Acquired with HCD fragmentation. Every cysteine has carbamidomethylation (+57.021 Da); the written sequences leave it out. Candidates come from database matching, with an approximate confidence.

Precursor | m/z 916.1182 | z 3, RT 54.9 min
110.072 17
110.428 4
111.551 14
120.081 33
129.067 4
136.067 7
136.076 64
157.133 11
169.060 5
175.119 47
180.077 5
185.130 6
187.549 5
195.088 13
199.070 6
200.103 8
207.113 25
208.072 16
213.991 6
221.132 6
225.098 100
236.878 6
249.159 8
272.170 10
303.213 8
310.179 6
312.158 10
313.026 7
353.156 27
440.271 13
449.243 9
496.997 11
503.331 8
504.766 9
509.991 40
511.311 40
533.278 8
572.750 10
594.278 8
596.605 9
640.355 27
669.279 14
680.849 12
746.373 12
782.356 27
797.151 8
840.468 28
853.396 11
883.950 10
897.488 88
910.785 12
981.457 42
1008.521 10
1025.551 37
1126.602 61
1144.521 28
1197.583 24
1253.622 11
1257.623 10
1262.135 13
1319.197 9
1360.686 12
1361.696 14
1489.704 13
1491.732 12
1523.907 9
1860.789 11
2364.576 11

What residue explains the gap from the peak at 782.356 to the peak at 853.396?
Delta = 71.040; match: alanine (A) (residue mass 71.037).

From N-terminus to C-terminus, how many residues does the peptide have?
Length: 24 residues.

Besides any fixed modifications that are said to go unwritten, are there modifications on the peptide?
None to report.

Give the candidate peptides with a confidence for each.
SHQGQMLAQYIESFTQGSIEAHKR
Probability: 99%

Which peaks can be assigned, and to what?
110.072 immonium H, 120.081 immonium F, 136.076 immonium Y, 157.133 int(LA-28), 175.119 y1, 185.130 int(LA), 200.103 int(AQ), 225.098 b2, 303.213 y2, 353.156 b3, 440.271 y3, 449.243 y8^2, 504.766 y9-17^2, 511.311 y4, 640.355 y5, 669.279 b6, 680.849 y12^2, 782.356 b7, 840.468 y7, 853.396 b8, 897.488 y8, 981.457 b9, 1008.521 y9-17, 1025.551 y9, 1126.602 y10, 1144.521 b10, 1197.583 y21^2, 1257.623 b11, 1360.686 y12, 1361.696 y12 13C

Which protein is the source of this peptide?
Dipeptidyl peptidase 3 (DPP3, Q9NY33), residues 272 to 295.